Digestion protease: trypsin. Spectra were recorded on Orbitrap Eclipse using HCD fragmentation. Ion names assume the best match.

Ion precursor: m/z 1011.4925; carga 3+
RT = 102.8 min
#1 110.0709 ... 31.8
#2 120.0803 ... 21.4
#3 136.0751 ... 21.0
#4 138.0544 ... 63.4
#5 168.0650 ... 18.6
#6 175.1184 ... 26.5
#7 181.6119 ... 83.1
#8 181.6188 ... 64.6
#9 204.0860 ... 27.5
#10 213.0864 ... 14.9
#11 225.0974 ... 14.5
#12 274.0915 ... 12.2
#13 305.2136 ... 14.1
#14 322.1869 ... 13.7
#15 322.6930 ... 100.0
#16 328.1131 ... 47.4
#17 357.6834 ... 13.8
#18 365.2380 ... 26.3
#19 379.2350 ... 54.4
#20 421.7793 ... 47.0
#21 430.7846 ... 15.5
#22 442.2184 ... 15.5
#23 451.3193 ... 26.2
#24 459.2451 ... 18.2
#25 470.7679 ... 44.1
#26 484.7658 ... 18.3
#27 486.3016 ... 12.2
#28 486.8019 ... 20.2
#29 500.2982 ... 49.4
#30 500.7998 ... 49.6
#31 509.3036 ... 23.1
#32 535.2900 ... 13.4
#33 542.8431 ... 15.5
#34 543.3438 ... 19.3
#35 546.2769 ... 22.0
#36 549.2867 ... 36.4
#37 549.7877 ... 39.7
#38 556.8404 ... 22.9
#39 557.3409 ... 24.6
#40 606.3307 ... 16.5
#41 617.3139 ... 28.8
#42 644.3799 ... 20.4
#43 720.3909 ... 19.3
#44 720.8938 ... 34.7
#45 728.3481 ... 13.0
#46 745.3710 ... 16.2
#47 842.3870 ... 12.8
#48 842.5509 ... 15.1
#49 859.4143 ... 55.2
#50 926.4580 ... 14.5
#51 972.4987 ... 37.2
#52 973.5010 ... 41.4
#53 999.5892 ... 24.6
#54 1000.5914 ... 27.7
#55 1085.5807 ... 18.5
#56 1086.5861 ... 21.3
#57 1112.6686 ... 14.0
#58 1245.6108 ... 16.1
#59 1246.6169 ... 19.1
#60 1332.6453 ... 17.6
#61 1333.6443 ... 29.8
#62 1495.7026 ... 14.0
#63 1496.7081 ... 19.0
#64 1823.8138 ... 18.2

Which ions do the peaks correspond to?
110.0709 imm. H, 120.0803 imm. F, 136.0751 imm. Y, 175.1184 y1, 213.0864 internal PD, 225.0974 internal SH, 305.2136 whole tag, 322.1869 y2, 322.6930 b3-98^2, 328.1131 internal PDD, 379.2350 b4-98^2, 442.2184 y3-17, 459.2451 y3, 484.7658 b5^2, 500.2982 b6-98^2, 500.7998 b6-98^2+i, 546.2769 y4, 549.2867 b6^2, 549.7877 b6^2+i, 556.8404 b7-98^2, 557.3409 b2-18, 617.3139 y5, 644.3799 b3-98, 720.3909 b10-98^2, 728.3481 y6-17, 745.3710 y6, 842.3870 y7-17, 859.4143 y7, 972.4987 y8, 973.5010 y8+i, 999.5892 b6-98, 1000.5914 b6-98+i, 1085.5807 y9, 1086.5861 y9+i, 1112.6686 b7-98, 1245.6108 y10, 1246.6169 y10+i, 1332.6453 y11, 1495.7026 y12, 1496.7081 y12+i

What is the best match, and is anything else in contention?
[TMTpro]-RNS[Phospho]LIELPDDYSC[Carbamidomethyl]LLNQASHFR
Assignment confidence: 99%

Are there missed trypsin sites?
Yes; the enzyme missed 1, after R1.

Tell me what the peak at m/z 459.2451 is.
What appears at m/z 459.2451 is y3, namely the last 3 residues (HFR), charge 1+.